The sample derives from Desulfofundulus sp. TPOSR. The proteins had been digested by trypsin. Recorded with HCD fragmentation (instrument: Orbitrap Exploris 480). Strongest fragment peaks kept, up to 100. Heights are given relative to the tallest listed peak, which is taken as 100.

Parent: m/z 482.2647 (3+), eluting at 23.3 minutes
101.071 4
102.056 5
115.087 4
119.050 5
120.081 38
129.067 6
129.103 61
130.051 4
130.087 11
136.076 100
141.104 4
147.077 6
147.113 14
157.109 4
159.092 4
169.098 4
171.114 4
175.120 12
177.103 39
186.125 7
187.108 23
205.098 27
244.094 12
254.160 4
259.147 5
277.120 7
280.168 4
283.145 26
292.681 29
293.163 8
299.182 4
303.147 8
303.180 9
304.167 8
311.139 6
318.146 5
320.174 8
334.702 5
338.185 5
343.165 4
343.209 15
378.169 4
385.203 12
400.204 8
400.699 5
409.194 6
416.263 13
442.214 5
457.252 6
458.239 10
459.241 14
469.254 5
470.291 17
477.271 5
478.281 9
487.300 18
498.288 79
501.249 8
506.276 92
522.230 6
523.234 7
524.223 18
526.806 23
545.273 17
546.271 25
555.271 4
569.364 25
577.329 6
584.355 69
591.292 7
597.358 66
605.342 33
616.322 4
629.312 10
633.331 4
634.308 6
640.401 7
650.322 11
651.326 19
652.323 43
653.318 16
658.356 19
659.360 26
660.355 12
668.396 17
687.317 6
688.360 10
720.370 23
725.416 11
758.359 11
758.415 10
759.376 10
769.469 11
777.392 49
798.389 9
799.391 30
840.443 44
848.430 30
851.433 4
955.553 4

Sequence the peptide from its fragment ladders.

Converting the precursor at m/z 482.2647 (3+) to neutral mass gives 1443.772 Da.

Stepping through the y ions from the C-terminus, beginning from water plus a proton (19.018):
y2 187.108: +168.090 = a gap that fits A + P (order open)
y3 343.209: +156.101 = R
y4 506.276: +163.067 = Y
y5 605.342: +99.066 = V
y6 720.370: +115.028 = D
y7 777.392: +57.022 = G
y8 848.430: +71.038 = A
Subtract the last y ion from the whole peptide (MH+): 596.35 = an unassigned stretch

From the N-terminus, the b series, with one proton (1.007) as its origin:
b2 254.160: +253.153 = a gap that fits P + R (order open)
b3 385.203: +131.043 = M
b4 498.288: +113.085 = L/I
b5 597.358: +99.070 = V
b6 668.396: +71.038 = A
b7 725.416: +57.020 = G
b8 840.443: +115.027 = D

From these steps alone: [gap 253.153]MLVAGDVYR[gap 168.090]. Read L as L or I.

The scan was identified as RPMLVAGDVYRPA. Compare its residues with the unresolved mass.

The gap of 253.153 is RP, calculated 253.154.
The gap of 168.090 is PA, calculated 168.090.
Its calculated mass is 1443.766 Da, and the precursor gives 1443.772.

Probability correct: 99%
Annotation: 187.11 y(2) | 343.21 y(3) | 506.28 y(4) | 605.34 y(5) | 720.37 y(6) | 777.39 y(7) | 848.43 y(8) | 254.16 b(2) | 385.20 b(3) | 498.29 b(4) | 597.36 b(5) | 299.18 b(5)++ | 668.40 b(6) | 334.70 b(6)++ | 725.42 b(7) | 840.44 b(8) | 169.10 y(2)-H2O | 759.38 y(7)-H2O | 470.29 a(4) | 569.36 a(5) | 640.40 a(6) | 244.09 AGD internal | 343.17 VAGD internal | 378.17 DVY internal | 136.08 immonium Y